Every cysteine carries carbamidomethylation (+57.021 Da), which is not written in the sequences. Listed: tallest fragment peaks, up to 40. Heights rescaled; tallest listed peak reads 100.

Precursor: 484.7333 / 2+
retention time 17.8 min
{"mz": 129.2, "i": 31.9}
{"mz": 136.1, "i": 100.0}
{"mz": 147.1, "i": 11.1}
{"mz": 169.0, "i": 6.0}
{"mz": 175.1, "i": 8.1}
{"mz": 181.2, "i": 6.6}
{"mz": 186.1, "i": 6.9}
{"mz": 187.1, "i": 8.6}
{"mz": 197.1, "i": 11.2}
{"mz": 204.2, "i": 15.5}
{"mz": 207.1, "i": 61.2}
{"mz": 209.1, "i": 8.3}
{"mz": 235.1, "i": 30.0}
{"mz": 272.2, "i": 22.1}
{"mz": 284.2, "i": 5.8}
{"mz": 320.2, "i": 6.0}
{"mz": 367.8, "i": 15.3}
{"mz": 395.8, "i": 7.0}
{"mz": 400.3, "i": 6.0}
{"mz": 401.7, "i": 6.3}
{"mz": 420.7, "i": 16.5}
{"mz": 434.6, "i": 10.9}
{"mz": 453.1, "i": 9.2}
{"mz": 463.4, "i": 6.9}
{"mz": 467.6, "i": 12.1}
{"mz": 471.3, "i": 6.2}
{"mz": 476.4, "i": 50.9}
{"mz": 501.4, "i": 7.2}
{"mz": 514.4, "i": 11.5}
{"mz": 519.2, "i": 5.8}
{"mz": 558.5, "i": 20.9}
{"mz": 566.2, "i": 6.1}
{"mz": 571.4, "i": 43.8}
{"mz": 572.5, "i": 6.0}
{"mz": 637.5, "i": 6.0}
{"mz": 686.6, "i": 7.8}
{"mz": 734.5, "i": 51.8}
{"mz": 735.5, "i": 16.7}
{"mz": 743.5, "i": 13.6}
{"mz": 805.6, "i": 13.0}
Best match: YAYGNQPR
Posterior probability: 99%
Modifications: none
Elemental formula: C43H61N13O13
Precursor mass error: +0.9 ppm
Matched intensity: 41%
Bonds covered: 7 of 7
Protein match: Protein nucleotidyltransferase YdiU (ydiU, A9W9J2)
Organism: Methylorubrum extorquens
Order taken from the database: none
Annotated peaks:
a2: 207.1
y6: 734.5
y5: 571.4
b2: 235.1
y2: 272.2
y6 isotope: 735.5
y6++: 367.8
y7: 805.6
y4: 514.4
y1: 175.1
y3: 400.3
y5 isotope: 572.5

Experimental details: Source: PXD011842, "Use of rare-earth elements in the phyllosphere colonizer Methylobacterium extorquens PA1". The sample comes from Methylorubrum extorquens PA1. Sample conditions: strain: PA1; material: bacterial cells. Protease: trypsin. Which instrument and fragmentation? Orbitrap Fusion and HCD. Fragment m/z values are accurate only to about 0.5.